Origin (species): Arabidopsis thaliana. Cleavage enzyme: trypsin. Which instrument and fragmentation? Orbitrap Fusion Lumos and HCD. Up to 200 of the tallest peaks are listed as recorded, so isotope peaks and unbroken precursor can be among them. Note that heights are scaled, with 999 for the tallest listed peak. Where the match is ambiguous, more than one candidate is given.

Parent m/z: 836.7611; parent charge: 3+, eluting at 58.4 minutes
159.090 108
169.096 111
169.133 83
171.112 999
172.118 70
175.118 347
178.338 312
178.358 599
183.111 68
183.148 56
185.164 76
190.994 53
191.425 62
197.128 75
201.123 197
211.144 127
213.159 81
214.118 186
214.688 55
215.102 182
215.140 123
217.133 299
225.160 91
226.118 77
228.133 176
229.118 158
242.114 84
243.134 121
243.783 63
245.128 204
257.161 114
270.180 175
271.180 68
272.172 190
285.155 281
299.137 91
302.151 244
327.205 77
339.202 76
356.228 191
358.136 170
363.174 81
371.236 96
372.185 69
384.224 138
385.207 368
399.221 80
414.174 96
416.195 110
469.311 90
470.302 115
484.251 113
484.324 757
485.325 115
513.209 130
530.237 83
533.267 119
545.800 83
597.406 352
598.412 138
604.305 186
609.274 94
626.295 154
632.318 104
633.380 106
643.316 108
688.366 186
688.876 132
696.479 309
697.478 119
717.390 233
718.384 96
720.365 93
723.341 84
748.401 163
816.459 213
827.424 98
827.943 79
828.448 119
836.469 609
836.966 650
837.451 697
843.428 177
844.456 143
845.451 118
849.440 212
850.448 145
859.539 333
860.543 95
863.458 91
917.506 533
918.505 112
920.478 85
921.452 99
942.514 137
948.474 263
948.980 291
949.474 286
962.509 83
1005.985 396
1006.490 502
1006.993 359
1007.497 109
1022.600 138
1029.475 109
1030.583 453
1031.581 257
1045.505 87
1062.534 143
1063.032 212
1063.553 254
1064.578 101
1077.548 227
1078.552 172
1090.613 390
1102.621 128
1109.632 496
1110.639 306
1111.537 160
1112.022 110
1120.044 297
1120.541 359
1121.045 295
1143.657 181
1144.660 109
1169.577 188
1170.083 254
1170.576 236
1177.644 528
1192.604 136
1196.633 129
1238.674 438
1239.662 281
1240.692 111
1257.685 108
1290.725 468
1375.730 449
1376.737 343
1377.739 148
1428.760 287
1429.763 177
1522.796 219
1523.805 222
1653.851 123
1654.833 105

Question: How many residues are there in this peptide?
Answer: Residues: 22.

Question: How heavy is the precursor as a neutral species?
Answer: 2507.261 Da, found by subtracting 1.00728 from the m/z and multiplying the difference by 3.

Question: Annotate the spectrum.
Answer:
- 175.118: y1
- 484.324: y4
- 597.406: y5
- 696.479: y6
- 859.539: y7
- 1022.600: y8
- 1109.632: y9
- 1238.674: y10
- 1375.730: y11
- 688.366: y11^2
- 1522.796: y12
- 1653.851: y13
- 827.424: y13^2
- 948.474: y16^2
- 1005.985: y17^2
- 1062.534: y18^2
- 1120.044: y19^2
- 1169.577: y20^2
- 171.112: b2
- 270.180: b3
- 385.207: b4
- 1111.537: y19-NH3^2
- 358.136: internal-DGNA
- 414.174: internal-FHE
- 172.118: b2+i
- 271.180: b3+i
- 485.325: y4+i
- 598.412: y5+i
- 697.478: y6+i
- 860.543: y7+i
- 948.980: y16^2+i
- 949.474: y16^2+2i
- 1006.490: y17^2+i
- 1006.993: y17^2+2i
- 1007.497: y17^2+3i
- 1063.032: y18^2+i
- 1110.639: y9+i
- 1120.541: y19^2+i
- 1121.045: y19^2+2i
- 1170.083: y20^2+i
- 1170.576: y20^2+2i
- 1376.737: y11+i
- 1377.739: y11+2i
- 1523.805: y12+i

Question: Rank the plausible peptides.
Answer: AVVDIDGNAMFHESYYVLPVIR
Confidence: secure